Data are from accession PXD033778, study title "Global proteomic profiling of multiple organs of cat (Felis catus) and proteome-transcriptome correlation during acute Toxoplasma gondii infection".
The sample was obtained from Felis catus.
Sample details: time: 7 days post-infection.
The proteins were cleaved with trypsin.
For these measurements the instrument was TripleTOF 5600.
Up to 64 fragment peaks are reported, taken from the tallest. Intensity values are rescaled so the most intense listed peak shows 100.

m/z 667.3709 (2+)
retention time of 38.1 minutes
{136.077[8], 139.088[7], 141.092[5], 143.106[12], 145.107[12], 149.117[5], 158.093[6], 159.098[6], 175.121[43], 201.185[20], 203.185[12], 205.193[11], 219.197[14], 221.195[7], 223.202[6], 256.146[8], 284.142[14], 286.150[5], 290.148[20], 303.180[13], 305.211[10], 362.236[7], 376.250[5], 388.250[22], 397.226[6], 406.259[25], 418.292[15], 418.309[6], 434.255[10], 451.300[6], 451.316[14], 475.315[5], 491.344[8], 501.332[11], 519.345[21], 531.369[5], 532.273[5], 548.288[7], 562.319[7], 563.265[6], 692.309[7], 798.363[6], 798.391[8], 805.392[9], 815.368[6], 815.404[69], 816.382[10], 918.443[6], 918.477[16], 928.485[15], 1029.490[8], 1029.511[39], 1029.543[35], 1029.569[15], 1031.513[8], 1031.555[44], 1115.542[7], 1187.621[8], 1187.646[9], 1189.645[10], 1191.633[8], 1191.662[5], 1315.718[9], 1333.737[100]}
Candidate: [iTRAQ8plex]-TIPWLEDR
Match confidence: 99%
PTMs: an iTRAQ 8-plex tag on the N-terminus
Share of listed intensity explained: 39%
Protein match: Actinin alpha 4 (ACTN4, A0ABI8AA22)
Protein positions: 425-432
Protein's organism: Felis catus
Neutral mass: 1332.727 Da
Order taken from the database: P3-W4, L5-E6
Fragment annotation:
precursor: 1333.737
y6: 815.404
y1: 175.121
b1: 406.259
b2: 519.345
y2: 290.148
y7: 928.485
b2-H2O: 501.332
tag ion: 305.211
y6-NH3: 798.391
a2: 491.344
y1-NH3: 158.093
internal IPW: 397.226
y4: 532.273